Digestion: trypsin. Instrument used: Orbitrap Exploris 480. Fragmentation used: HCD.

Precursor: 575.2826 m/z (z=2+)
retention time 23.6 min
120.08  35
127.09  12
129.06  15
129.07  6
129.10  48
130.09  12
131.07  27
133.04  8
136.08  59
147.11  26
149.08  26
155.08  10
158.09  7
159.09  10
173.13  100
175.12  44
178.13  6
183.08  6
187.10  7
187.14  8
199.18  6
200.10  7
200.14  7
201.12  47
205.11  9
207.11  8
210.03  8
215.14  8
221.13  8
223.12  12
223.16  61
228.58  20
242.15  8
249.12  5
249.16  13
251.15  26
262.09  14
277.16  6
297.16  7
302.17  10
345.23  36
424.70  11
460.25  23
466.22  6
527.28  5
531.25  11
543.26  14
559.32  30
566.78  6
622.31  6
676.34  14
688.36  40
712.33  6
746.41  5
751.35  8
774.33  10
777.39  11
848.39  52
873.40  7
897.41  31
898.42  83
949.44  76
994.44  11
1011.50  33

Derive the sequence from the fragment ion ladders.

The precursor, m/z 575.2826 with charge state 2+, has neutral mass 1148.551 Da.

The y-ion series, read from the C-terminus, with a start of 19.018 (water plus a proton):
y1 175.12: +156.10 = R
y3 345.23: +170.11 = maybe A + V, or G + L/I; order not shown
y4 460.25: +115.02 = D
y5 559.32: +99.07 = V
y6 688.36: +129.04 = E
y7 848.39: +160.03 = C(+57.02)
y8 949.44: +101.05 = T
Subtract the last y ion from the whole peptide (MH+): 200.12 = maybe L/I + S, or T + V; order not shown

Starting from a proton (1.007), the b series reads from the N-terminus:
b2 201.12: +200.11 = maybe L/I + S, or T + V; order not shown
b3 302.17: +101.05 = T

From these steps alone: <200.11>TC[+57.0215]EVD<170.11>R.

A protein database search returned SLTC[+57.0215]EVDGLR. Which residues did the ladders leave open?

200.11 Da is SL, whose residues add up to 200.116.
170.11 Da is GL, whose residues add up to 170.106.
Its calculated mass is 1148.550 Da, and the precursor gives 1148.551.

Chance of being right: 0.99
Peak annotations: 175.12 y1; 345.23 y3; 460.25 y4; 559.32 y5; 688.36 y6; 848.39 y7; 424.70 y7++; 949.44 y8; 201.12 b2; 302.17 b3; 158.09 y1-NH3; 466.22 y8-H2O++; 173.13 a2; 133.04 imm. C(cam)